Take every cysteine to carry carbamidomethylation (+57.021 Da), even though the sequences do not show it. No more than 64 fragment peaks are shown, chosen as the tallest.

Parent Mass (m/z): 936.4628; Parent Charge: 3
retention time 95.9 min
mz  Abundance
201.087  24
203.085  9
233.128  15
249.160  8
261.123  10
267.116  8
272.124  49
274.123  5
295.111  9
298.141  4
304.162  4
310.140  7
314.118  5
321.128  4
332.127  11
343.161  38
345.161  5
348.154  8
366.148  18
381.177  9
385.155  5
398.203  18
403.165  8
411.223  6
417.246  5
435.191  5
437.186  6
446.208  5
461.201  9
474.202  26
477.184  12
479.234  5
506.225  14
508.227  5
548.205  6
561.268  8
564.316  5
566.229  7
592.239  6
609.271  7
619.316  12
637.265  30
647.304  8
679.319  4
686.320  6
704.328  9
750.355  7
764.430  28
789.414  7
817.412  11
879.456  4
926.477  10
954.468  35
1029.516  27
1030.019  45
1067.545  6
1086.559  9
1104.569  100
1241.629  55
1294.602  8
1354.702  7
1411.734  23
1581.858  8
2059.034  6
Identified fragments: y2 at 304.16, y3 at 417.25, y4 at 564.32, y6 at 764.43, y7 at 879.46, y9 at 1104.57, y10 at 1241.63, y11 at 1354.70, y12 at 1411.73, y18 2+ at 1029.52, b3 at 272.12, b4 at 343.16, b5 at 474.20, b6 at 637.27, b7 at 750.36, y9-H2O at 1086.56, a5 at 446.21, a6 at 609.27, AE internal at 201.09, AM internal at 203.09, PY-CO internal at 233.13, PY internal at 261.12, MY-CO internal at 267.12, MY internal at 295.11, EAM-H2O internal at 314.12, EAM internal at 332.13, PYS internal at 348.15, AMY internal at 366.15, AEAM internal at 403.17, AMYI internal at 479.23, PYSEGL internal at 647.30, y18 2+ 13C at 1030.02
Proposed sequence: AAEAMYIPYSEGLGIHPQDSLFLER [98%]
Modifications: none
Chemical formula: C127H191N31O39S
Calculated mass: 2806.3636 Da
Precursor neutral mass: 2806.367 Da

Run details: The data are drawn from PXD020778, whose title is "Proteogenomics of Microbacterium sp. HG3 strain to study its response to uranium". This one is from Microbacterium sp. Conditions of this sample: strain: HG3. Proteins were cut into peptides with trypsin. For these measurements the instrument was Q Exactive HF.